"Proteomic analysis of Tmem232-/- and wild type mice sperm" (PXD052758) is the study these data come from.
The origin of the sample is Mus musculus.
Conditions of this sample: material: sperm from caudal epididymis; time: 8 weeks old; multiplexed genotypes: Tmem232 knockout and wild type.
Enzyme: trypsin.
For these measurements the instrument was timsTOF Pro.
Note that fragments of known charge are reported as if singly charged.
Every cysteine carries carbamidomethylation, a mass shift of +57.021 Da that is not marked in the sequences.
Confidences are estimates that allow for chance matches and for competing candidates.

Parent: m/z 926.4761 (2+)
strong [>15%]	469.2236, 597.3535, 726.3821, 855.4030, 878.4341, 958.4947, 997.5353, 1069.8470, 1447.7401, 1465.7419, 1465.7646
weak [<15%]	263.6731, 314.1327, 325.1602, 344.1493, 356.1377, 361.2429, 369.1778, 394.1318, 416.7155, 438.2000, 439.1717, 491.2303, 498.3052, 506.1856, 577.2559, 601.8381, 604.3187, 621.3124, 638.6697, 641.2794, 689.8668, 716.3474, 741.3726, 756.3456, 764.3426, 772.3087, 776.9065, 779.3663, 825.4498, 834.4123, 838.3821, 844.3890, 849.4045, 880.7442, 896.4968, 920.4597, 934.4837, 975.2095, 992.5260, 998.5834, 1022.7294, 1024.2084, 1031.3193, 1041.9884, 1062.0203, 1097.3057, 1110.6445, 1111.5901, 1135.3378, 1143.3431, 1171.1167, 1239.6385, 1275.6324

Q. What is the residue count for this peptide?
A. Its length is 17 residues.

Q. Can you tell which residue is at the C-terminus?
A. Lysine, symbol K.

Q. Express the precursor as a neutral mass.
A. Multiplying (m/z − 1.00728) by 2 gives a neutral mass of 1850.938 Da.

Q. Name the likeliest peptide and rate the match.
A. {"ADLSPEELTAVMSFLTK": "high"}

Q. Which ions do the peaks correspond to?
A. 1465.7646 (y_13), 1447.7401 (y_13-18), 997.5353 (y_9), 855.4030 (b_8), 726.3821 (y_6), 361.2429 (y_3), 776.9065 (y_14^2), 896.4968 (y_8), 825.4498 (y_7), 1110.6445 (y_10), 369.1778 (b_4-18), 314.1327 (int SPE)